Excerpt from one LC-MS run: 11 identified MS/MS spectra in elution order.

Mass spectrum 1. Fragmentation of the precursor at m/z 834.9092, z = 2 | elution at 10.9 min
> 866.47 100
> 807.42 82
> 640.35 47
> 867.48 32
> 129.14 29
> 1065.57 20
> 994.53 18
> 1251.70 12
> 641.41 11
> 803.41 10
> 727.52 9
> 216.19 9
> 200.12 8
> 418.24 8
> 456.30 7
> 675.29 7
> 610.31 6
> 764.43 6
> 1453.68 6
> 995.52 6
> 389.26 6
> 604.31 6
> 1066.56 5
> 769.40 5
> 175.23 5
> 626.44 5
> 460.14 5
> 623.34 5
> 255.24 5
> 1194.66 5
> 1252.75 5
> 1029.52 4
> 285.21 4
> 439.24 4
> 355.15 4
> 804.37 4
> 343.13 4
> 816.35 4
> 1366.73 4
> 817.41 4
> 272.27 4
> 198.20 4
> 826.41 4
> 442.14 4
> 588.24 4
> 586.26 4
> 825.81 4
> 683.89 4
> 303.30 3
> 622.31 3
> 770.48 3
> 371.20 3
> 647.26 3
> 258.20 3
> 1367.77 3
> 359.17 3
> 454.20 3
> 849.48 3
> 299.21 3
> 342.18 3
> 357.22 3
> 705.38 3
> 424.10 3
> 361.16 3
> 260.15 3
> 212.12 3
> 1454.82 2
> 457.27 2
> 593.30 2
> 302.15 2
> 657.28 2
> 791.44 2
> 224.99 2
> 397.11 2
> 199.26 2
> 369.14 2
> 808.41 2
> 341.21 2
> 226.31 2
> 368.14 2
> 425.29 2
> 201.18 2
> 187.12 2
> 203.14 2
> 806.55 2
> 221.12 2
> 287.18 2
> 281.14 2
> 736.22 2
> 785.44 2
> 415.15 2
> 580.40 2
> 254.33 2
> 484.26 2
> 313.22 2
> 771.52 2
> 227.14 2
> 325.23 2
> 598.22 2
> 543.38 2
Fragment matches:
- y1, 175.23
- y2, 272.27
- y3, 359.17
- y4, 456.30
- y5, 543.38
- y6, 640.35
- y7, 769.40
- y8, 866.47
- y9, 994.53
- y10, 1065.57
- y11, 1194.66
- y12, 1251.70
- y13, 1366.73
- y13++, 683.89
- y14, 1453.68
- y14++, 727.52
- y15++, 791.44
- b2, 216.19
- b3, 303.30
- b4, 418.24
- b6, 604.31
- b7, 675.29
- b8, 803.41
- b10, 1029.52
- y2-NH3, 255.24
- y3-H2O, 341.21
- y3-NH3, 342.18
- y4-NH3, 439.24
- y6-H2O, 622.31
- y6-NH3, 623.34
- y8-NH3, 849.48
- b2-H2O, 198.20
- b3-H2O, 285.21
- b6-H2O, 586.26
- b7-H2O, 657.28
- b8-H2O, 785.44
- y6 M+1, 641.41
- y7 M+1, 770.48
- b8 M+1, 804.37
- y8 M+1, 867.48
- y9 M+1, 995.52
- y10 M+1, 1066.56
- y12 M+1, 1252.75
- y13 M+1, 1367.77
- y14 M+1, 1454.82
ID: SKSDGEAKPEPSPSPR
Est. probability: 99%
Molecular formula: C69H113N21O27
Mass error: -4.6 ppm
Protein: DNA (cytosine-5)-methyltransferase 1 (DNMT1, P26358)
Neutral mass: 1667.804 Da
Order not shown by the fragments: none

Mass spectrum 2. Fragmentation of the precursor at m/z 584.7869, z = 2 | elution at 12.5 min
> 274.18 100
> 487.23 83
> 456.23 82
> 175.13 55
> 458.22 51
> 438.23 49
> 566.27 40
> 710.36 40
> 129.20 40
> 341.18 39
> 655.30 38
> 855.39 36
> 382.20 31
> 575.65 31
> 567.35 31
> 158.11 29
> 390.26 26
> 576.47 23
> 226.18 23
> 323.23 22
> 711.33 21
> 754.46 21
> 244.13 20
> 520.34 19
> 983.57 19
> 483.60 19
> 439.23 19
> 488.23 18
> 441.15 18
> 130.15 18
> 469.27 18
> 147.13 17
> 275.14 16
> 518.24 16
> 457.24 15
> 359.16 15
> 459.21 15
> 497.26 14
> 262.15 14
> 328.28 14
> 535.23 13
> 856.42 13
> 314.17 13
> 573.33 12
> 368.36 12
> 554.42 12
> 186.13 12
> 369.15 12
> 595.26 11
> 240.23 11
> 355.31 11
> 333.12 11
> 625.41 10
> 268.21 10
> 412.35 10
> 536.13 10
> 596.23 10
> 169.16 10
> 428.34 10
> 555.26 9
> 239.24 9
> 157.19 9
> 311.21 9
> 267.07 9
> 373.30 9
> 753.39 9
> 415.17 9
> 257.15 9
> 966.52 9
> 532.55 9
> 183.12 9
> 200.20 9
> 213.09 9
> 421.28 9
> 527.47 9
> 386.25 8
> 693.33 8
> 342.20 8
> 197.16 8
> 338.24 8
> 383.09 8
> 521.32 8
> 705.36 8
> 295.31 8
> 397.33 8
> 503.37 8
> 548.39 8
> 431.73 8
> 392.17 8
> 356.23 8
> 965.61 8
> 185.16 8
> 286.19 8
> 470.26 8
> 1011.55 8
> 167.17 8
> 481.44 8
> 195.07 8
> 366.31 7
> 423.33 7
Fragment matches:
- y1, 175.13
- y2, 274.18
- y4, 518.24
- y5, 655.30
- y5++, 328.28
- y6, 754.46
- y7, 855.39
- y7++, 428.34
- y8, 983.57
- b2, 186.13
- b3, 314.17
- b4, 415.17
- y2-NH3, 257.15
- y8-H2O, 965.61
- b2-NH3, 169.16
- b5-NH3, 497.26
- a3, 286.19
- a2 or y1-NH3, 158.11
- precursor-H2O++, 575.65
- y7 M+1, 856.42
ID: NAQTVHEDVR
Est. probability: 99%
Molecular formula: C47H77N17O18
Mass error: -3.4 ppm
Protein: E3 ubiquitin-protein ligase CHFR (CHFR, Q96EP1)
Neutral mass: 1167.559 Da
Order not shown by the fragments: N1-A2, E7-D8

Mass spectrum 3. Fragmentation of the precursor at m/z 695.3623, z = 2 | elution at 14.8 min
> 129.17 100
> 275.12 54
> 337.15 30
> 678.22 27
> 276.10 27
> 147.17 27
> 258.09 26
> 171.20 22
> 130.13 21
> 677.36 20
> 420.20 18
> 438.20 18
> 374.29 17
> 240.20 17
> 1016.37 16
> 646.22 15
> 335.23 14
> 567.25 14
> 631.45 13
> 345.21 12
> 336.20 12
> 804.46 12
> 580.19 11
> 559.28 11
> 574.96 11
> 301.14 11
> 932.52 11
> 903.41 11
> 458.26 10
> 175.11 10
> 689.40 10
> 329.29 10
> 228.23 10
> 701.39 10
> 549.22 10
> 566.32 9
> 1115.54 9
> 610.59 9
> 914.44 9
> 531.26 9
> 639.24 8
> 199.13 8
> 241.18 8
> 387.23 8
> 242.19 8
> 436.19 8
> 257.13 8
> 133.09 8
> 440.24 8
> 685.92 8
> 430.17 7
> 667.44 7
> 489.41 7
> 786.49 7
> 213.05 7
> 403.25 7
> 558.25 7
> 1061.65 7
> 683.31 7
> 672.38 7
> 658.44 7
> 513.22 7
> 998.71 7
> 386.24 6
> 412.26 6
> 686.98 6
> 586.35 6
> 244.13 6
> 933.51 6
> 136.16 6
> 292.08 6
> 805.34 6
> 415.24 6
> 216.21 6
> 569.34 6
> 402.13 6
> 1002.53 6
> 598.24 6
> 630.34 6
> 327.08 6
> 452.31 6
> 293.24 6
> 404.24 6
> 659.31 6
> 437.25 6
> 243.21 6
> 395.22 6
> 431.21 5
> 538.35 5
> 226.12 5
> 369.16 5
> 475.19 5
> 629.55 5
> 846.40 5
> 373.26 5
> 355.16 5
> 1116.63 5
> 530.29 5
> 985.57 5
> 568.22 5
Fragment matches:
- y1, 147.17
- y2, 275.12
- y3, 374.29
- y4, 489.41
- y6, 689.40
- y6++, 345.21
- y7, 804.46
- y8, 932.52
- y9, 1061.65
- y9++, 531.26
- y10++, 574.96
- y11++, 610.59
- b2, 171.20
- b3, 242.19
- b4, 329.29
- b5, 458.26
- b6, 586.35
- b7, 701.39
- b10, 1016.37
- b11, 1115.54
- y1-H2O, 129.17
- y6-NH3, 672.38
- y7-H2O, 786.49
- b5-H2O, 440.24
- b6-NH3, 569.34
- b7-H2O, 683.31
- a4, 301.14
- a5, 430.17
- y7 M+1, 805.34
- y8 M+1, 933.51
- b11 M+1, 1116.63
ID: LGASEKDAEDVKK
Est. probability: 99%
Molecular formula: C58H100N16O23
Mass error: -3.4 ppm
Protein: Serine/threonine-protein kinase N2 (PKN2, Q16513)
Neutral mass: 1388.710 Da
Order not shown by the fragments: L1-G2, A8-E9

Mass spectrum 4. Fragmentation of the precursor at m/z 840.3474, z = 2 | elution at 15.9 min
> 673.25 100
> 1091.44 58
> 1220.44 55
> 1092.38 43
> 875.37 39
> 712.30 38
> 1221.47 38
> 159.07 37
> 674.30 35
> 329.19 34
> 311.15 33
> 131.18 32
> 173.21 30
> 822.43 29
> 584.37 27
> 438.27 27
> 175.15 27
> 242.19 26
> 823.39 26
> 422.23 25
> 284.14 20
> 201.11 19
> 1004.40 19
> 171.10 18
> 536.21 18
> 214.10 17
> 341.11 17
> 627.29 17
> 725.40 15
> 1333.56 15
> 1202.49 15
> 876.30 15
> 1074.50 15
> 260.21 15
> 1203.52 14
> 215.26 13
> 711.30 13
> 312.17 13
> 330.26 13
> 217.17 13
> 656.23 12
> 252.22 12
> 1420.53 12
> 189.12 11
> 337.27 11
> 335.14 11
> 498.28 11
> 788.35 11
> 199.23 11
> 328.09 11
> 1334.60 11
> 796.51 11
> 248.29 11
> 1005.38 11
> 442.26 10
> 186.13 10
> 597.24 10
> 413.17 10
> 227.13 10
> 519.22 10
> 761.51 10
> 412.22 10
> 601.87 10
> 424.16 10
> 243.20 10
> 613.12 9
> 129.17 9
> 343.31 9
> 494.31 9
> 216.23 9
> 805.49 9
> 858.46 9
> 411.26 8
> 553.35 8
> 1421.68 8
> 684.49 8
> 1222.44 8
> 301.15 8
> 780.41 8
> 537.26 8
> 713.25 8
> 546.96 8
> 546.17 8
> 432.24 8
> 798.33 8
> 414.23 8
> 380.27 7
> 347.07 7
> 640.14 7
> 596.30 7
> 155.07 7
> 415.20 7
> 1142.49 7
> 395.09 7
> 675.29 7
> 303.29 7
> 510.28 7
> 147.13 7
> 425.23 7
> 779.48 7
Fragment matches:
- y1, 175.15
- y2, 335.14
- y3, 422.23
- y4, 536.21
- y5, 673.25
- y6, 788.35
- y7, 875.37
- y7++, 438.27
- y8, 1004.40
- y9, 1091.44
- y9++, 546.17
- y10, 1220.44
- y11, 1333.56
- y12, 1420.53
- y13++, 761.51
- b2, 159.07
- b3, 260.21
- b4, 347.07
- b8, 805.49
- y4-NH3, 519.22
- y5-NH3, 656.23
- y10-H2O, 1202.49
- b3-H2O, 242.19
- b4-H2O, 329.19
- b5-H2O, 442.26
- a2, 131.18
- a5, 432.24
- y5 M+1, 674.30
- y7 M+1, 876.30
- y8 M+1, 1005.38
- y9 M+1, 1092.38
- y10-H2O M+1, 1203.52
- y10 M+1, 1221.47
- y11 M+1, 1334.60
- y12 M+1, 1421.68
ID: SATSLESESDHNSC(+57.02)R
Est. probability: 99%
Molecular formula: C63H102N22O30S
Mass error: -3.0 ppm
Protein: Rho guanine nucleotide exchange factor 28 (ARHGEF28, Q8N1W1)
Neutral mass: 1678.680 Da
Order not shown by the fragments: S1-A2

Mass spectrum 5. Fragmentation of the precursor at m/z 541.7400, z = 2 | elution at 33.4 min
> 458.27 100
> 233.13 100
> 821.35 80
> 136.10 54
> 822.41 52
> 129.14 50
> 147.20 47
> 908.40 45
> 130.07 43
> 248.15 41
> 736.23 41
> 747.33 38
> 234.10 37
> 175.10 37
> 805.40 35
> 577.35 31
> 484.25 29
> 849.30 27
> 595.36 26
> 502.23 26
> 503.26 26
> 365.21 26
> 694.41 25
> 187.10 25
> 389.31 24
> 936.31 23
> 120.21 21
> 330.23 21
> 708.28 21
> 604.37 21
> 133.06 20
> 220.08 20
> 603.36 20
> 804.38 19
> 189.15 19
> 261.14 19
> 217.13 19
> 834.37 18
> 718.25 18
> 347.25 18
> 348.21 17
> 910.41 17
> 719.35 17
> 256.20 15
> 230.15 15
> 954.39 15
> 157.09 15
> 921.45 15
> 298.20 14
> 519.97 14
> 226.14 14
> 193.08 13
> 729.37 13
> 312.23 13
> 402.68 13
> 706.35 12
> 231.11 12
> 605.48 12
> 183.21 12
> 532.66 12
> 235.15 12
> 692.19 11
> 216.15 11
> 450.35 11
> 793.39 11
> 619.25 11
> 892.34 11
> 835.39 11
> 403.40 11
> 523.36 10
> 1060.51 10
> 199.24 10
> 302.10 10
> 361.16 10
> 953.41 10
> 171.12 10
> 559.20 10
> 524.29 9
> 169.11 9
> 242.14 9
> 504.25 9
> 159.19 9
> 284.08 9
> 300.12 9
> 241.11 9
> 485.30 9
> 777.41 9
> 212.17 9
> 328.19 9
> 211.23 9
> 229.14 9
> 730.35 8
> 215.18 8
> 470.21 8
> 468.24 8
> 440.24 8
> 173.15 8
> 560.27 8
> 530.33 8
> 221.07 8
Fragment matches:
- y6, 736.23
- y7, 793.39
- y8, 908.40
- b2, 175.10
- b8, 849.30
- b9, 936.31
- y1-H2O, 129.14
- y2-H2O, 216.15
- y2-NH3, 217.13
- b2-H2O, 157.09
- y1 or a2, 147.20
- precursor-H2O++, 532.66
- imm Y, 136.10
ID: SSDGTYHTSK
Est. probability: 95%
Molecular formula: C44H67N13O19
Mass error: -2.0 ppm
Protein: Putative protein C3P1 (C3P1, Q6ZMU1)
Neutral mass: 1081.465 Da
Order not shown by the fragments: T5-T8

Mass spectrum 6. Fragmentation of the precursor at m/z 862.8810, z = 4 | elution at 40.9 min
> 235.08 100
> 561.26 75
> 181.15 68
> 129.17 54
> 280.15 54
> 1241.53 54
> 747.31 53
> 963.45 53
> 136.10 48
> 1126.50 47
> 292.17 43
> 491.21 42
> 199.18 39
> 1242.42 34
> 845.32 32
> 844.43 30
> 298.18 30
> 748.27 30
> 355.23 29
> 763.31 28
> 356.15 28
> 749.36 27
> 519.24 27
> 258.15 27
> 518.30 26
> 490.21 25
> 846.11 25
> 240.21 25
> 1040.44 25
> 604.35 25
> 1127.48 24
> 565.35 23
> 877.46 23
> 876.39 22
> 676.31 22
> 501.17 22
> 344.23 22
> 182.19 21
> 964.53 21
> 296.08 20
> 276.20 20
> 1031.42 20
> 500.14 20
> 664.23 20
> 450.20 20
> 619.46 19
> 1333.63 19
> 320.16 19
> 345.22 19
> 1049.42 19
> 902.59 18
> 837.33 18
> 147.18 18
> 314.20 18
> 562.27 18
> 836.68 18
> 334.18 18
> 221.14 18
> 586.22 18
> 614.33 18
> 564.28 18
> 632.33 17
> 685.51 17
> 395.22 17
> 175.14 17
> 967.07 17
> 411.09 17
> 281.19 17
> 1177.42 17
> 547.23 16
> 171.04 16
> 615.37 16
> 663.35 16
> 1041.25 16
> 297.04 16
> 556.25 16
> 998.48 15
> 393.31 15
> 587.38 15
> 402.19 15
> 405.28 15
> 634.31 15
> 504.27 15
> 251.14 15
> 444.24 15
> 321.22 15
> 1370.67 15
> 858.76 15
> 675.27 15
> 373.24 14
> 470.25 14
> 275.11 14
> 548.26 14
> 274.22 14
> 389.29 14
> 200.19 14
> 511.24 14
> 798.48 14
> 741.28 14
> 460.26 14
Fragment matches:
- y1, 175.14
- y4, 504.27
- y5, 561.26
- y6, 676.31
- y7, 747.31
- y8, 876.39
- y9, 963.45
- y10, 1126.50
- y11, 1241.53
- b2, 235.08
- b4, 450.20
- b18++, 1040.44
- b6-H2O, 675.27
- b17-H2O++, 967.07
- imm Y, 136.10
- y5 M+1, 562.27
- y7 M+1, 748.27
- y9 M+1, 964.53
- y10 M+1, 1127.48
- y11 M+1, 1242.42
ID: HPSQQDTRPAEQSLDMEEKDYSEADGLSER
Est. probability: 98%
Molecular formula: C140H218N42O58S
Mass error: -5.0 ppm
Protein: Band 4.1-like protein 1 (EPB41L1, Q9H4G0)
Neutral mass: 3447.495 Da
Order not shown by the fragments: H1-P2, S3-Q4, Q5-E18, L27-E29

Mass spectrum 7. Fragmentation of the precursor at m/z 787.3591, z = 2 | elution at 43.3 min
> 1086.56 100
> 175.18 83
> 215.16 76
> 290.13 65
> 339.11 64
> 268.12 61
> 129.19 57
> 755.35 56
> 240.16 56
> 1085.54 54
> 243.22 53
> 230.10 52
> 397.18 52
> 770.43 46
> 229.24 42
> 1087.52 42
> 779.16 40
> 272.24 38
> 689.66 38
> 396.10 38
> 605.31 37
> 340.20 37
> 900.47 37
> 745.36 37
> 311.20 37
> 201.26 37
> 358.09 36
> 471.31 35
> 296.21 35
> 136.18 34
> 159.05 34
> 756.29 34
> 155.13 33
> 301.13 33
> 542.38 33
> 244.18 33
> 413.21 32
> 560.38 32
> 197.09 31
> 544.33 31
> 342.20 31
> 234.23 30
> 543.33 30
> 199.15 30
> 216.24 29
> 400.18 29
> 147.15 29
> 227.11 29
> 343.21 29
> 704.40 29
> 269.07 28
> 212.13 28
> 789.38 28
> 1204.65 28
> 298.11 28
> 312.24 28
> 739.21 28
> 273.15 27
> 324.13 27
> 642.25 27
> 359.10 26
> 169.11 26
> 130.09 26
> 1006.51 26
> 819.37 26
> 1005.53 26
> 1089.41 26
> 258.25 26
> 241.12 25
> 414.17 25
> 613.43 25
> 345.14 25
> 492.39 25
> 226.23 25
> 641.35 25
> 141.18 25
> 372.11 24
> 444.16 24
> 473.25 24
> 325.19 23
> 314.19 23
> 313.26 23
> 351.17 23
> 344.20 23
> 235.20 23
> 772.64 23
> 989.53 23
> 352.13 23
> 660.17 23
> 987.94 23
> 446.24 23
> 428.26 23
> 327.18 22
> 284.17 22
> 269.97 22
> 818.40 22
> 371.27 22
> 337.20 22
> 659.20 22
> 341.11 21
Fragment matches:
- y1, 147.15
- y4, 446.24
- y5, 560.38
- y7, 818.40
- y10, 1085.54
- b3, 230.10
- b4, 301.13
- b5, 358.09
- y1-H2O, 129.19
- y3-NH3, 314.19
- y4-H2O, 428.26
- b3-H2O, 212.13
ID: GGDAGMPGIEENDLAK
Est. probability: 99%
Molecular formula: C64H104N18O26S
Mass error: -3.4 ppm
Protein: Protein GOLM2 (GOLM2, Q6P4E1)
Neutral mass: 1572.704 Da
Order not shown by the fragments: G1-D3, P7-I9, D13-A15

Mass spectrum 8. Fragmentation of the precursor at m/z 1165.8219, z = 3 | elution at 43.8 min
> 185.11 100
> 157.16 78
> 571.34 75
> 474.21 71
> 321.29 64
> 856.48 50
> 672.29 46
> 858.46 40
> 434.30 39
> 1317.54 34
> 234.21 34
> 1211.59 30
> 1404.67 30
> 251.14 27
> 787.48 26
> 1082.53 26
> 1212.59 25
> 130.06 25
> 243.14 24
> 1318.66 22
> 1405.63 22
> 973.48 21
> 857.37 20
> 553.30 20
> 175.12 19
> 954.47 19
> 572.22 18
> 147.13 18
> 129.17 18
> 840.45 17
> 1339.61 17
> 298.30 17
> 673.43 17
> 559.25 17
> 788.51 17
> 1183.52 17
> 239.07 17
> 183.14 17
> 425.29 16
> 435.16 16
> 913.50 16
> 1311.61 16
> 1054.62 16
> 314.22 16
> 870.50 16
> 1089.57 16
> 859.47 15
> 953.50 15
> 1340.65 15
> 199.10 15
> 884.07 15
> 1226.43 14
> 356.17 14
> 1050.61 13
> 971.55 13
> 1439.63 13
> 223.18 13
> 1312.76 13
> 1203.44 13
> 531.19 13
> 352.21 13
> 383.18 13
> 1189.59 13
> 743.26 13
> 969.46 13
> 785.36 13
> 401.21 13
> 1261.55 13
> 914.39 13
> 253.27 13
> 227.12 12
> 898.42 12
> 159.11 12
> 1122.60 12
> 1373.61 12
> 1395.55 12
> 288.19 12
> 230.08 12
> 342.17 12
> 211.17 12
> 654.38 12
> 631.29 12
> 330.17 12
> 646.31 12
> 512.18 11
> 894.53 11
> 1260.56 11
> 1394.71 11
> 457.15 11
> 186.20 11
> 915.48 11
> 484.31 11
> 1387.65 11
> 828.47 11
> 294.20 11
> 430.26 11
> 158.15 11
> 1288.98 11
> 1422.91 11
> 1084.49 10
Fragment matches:
- y1, 147.13
- y2, 234.21
- y3, 321.29
- y4, 434.30
- y5, 571.34
- y6, 672.29
- y7, 858.46
- y8, 973.48
- y10, 1203.44
- y11, 1260.56
- y12, 1317.54
- y13, 1404.67
- b2, 185.11
- b3, 298.30
- b8, 856.48
- b9, 953.50
- b10, 1082.53
- b11, 1211.59
- b12, 1339.61
- y1-NH3, 130.06
- y5-H2O, 553.30
- y6-H2O, 654.38
- a2, 157.16
- a8, 828.47
- imm W, 159.11
- y5 M+1, 572.22
- y6 M+1, 673.43
- b8 M+1, 857.37
- y7 M+1, 859.47
- b11 M+1, 1212.59
- y12 M+1, 1318.66
- b12 M+1, 1340.65
- y13 M+1, 1405.63
ID: IALESEGRPEEQM(+15.99)ESDNC(+57.02)SGGDDDWTHLSSK
Est. probability: 99%
Molecular formula: C140H215N41O60S2
Mass error: -1.0 ppm
Protein: Sequestosome-1 (SQSTM1, Q13501)
Neutral mass: 3494.444 Da
Order not shown by the fragments: I1-A2, E4-R8, M13-C18

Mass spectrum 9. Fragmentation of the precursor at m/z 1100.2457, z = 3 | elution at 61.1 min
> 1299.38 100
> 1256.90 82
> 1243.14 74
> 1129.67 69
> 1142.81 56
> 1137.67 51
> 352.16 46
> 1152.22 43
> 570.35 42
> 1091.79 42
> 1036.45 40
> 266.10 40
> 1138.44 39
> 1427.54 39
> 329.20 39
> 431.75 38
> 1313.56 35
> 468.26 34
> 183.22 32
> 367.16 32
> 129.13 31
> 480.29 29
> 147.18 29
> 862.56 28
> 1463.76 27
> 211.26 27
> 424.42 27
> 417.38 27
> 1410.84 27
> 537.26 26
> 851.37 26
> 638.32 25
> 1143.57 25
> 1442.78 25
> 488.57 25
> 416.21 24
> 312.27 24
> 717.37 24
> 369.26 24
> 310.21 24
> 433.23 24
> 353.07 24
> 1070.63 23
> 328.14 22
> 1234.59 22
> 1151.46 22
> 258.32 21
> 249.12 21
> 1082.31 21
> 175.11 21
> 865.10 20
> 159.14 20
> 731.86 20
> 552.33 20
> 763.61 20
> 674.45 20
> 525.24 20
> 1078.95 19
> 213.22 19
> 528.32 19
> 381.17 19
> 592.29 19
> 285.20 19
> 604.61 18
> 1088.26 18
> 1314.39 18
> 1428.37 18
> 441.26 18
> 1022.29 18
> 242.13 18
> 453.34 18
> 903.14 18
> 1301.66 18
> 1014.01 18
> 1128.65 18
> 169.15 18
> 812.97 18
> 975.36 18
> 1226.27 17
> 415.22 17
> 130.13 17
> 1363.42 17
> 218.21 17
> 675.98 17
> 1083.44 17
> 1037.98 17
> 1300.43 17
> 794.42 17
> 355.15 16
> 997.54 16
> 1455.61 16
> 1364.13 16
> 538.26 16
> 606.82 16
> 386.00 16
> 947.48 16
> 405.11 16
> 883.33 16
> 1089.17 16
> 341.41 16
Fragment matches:
- y1, 147.18
- y2, 218.21
- y4, 417.38
- y6, 674.45
- y9, 997.54
- y19++, 1078.95
- b2, 258.32
- b3, 355.15
- b4, 468.26
- b6++, 367.16
- b7, 862.56
- b7++, 431.75
- b8++, 488.57
- b14++, 851.37
- b22++, 1256.90
- b23++, 1313.56
- b20-H2O++, 1142.81
- a1 or y1-H2O, 129.13
- imm W, 159.14
ID: RTPLQHELPAWSERPPTFGTPLLQEAQAK
Est. probability: 99%
Molecular formula: C149H232N42O43
Mass error: -3.2 ppm
Protein: 5'-nucleotidase domain-containing protein 3 (NT5DC3, Q86UY8)
Neutral mass: 3297.715 Da
Order not shown by the fragments: R1-T2, Q5-H6, P9-A10, W11-R14, P15-T20, P21-L22, Q24-E25, A26-Q27

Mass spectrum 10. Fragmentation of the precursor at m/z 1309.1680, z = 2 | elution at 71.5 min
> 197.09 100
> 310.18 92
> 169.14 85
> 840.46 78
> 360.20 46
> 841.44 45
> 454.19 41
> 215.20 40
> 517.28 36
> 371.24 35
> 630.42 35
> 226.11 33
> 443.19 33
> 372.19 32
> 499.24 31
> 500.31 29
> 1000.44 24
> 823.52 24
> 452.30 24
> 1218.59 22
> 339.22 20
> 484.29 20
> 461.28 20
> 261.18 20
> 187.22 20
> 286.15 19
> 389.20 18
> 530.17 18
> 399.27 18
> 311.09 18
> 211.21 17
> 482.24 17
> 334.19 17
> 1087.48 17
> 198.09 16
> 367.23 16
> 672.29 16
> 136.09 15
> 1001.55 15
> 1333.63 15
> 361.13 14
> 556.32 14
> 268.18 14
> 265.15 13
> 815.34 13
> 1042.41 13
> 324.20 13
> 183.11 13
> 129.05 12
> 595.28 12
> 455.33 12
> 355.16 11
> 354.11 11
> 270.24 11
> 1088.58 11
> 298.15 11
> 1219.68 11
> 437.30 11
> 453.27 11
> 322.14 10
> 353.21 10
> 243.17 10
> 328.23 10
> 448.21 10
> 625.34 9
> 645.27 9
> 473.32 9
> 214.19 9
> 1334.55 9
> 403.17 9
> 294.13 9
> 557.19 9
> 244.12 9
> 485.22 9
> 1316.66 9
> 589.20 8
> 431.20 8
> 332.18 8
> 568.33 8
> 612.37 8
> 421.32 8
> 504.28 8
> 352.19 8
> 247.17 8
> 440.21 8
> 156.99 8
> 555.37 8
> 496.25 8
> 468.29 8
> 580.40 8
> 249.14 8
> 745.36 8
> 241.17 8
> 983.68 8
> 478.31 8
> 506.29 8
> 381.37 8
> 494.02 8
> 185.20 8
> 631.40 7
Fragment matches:
- y2, 261.18
- y3, 389.20
- y4, 517.28
- y5, 630.42
- y7, 840.46
- y8, 1000.44
- y9, 1087.48
- y10, 1218.59
- y11, 1333.63
- b2, 215.20
- b3, 328.23
- b4, 399.27
- b5, 496.25
- b6, 595.28
- y1-H2O, 129.05
- y2-H2O, 243.17
- y4-H2O, 499.24
- y5-H2O, 612.37
- y7-NH3, 823.52
- b2-H2O, 197.09
- b3-H2O, 310.18
- b4-H2O, 381.37
- b5-H2O, 478.31
- a2, 187.22
- a5, 468.29
- y3-H2O or a4, 371.24
- imm Y, 136.09
- y5 M+1, 631.40
- y7 M+1, 841.44
- y8 M+1, 1001.55
- y9 M+1, 1088.58
- y10 M+1, 1219.68
- y11 M+1, 1334.55
ID: LTLAPVYTSPQLDMSC(+57.02)PLLQQNK
Est. probability: 99%
Molecular formula: C115H189N29O36S2
Mass error: -2.9 ppm
Protein: Nuclear pore membrane glycoprotein 210 (NUP210, Q8TEM1)
Neutral mass: 2616.321 Da
Order not shown by the fragments: L1-T2, Y7-L12, P17-L18, N22-K23

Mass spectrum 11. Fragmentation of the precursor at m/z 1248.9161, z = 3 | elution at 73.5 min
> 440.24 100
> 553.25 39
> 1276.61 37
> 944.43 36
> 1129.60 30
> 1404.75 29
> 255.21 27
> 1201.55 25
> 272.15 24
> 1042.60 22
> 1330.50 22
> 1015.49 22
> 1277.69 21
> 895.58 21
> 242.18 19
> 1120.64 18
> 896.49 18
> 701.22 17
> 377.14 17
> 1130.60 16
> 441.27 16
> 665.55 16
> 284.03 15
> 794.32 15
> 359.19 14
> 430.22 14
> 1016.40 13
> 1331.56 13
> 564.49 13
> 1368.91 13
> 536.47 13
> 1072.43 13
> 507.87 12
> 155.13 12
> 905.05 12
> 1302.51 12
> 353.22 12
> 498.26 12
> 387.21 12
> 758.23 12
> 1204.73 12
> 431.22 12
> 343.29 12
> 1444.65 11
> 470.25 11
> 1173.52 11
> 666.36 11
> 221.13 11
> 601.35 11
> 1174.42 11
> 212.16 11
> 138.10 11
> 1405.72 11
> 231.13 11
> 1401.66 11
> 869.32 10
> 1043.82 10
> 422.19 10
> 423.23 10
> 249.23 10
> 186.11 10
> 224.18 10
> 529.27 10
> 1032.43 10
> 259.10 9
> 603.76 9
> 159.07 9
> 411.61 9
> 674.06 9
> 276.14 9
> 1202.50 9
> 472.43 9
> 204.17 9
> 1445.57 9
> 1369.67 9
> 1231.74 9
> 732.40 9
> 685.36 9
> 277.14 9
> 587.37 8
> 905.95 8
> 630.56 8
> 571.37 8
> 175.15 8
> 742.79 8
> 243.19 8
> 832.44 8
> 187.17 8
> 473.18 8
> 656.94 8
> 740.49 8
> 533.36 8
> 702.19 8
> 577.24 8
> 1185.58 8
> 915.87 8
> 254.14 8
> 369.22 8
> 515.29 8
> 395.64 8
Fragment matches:
- y1, 175.15
- y2, 272.15
- y3, 343.29
- y4, 440.24
- y5, 553.25
- y8, 895.58
- y9, 1042.60
- y10, 1129.60
- y11, 1276.61
- y12, 1404.75
- b4, 430.22
- b7, 758.23
- b9, 944.43
- b10, 1015.49
- b11, 1072.43
- b12++, 601.35
- b13, 1330.50
- y2-H2O, 254.14
- y4-H2O, 422.19
- a12, 1173.52
- a13, 1302.51
- a15, 1444.65
- b12 or y33+++, 1201.55
- b14 or y26++, 1401.66
- y4 M+1, 441.27
- b10 M+1, 1016.40
- y10 M+1, 1130.60
- y11 M+1, 1277.69
- b13 M+1, 1331.56
- y12 M+1, 1405.72
ID: AAMRPAC(+57.02)GEAGEEAASTFEPGSYQFSFTQLLPAPR
Est. probability: 99%
Molecular formula: C164H246N44O53S2
Mass error: -2.2 ppm
Protein: Protein Shroom1 (SHROOM1, Q2M3G4)
Neutral mass: 3743.726 Da
Order not shown by the fragments: A1-R4, P5-C7, G8-E9, A14-Y23, T28-L30

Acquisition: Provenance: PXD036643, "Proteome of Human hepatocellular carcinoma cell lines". The sample originates from Homo sapiens. Cells lysed in T-PER with sonication, FASP trypsin digestion, high-pH reversed-phase tip fractionation into six fractions; nanoLC C18 80-min gradient on Orbitrap Fusion Lumos, DDA with HCD and ion-trap MS2. Experimental condition: run type: fraction series; strain: HCCLM3; material: cultured cells; health: hepatocellular carcinoma; medium: DMEM with 10% fetal bovine serum; extract: whole-cell lysate tryptic peptides, high-pH reversed-phase fractionated; fraction: 1. Enzyme used for proteolysis: trypsin. These are HCD spectra. Fragments were measured at unit resolution, so match them within 0.5 m/z.